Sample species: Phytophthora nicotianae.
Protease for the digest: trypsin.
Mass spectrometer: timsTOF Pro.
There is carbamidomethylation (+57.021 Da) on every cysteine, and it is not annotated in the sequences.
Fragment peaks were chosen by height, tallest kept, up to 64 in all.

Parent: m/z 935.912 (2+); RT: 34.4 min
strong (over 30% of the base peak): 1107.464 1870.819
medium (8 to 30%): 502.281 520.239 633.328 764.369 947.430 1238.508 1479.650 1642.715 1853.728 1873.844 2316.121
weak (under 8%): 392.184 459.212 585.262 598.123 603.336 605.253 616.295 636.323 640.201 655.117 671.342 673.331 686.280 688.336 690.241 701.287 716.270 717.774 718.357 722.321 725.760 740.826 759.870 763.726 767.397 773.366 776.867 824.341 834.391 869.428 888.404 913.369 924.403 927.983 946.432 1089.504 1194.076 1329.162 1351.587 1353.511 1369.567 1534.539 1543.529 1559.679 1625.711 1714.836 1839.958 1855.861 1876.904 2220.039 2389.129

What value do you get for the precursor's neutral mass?
Neutral mass: 1869.809 Da; formula: (m/z − 1.00728) × 2.

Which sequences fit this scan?
DLYQLMCNDDTPMVR
How sure: 99%

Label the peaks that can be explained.
  502.281 y(4)
  603.336 y(5)
  718.357 y(6)
  947.430 y(8)
  1107.464 y(9)
  1238.508 y(10)
  1351.587 y(11)
  1479.650 y(12)
  1642.715 y(13)
  392.184 b(3)
  520.239 b(4)
  633.328 b(5)
  764.369 b(6)
  924.403 b(7)
  616.295 b(5)-NH3
  1870.819 parent

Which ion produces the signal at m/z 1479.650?
Ion: y(12). m/z: 1479.650. Corresponds to the last 12 residues (QLMCNDDTPMVR), charge 1+.

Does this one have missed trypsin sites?
It has none.

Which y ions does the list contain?
y4, y5, y6, y8, y9, y10, y11, y12 and y13.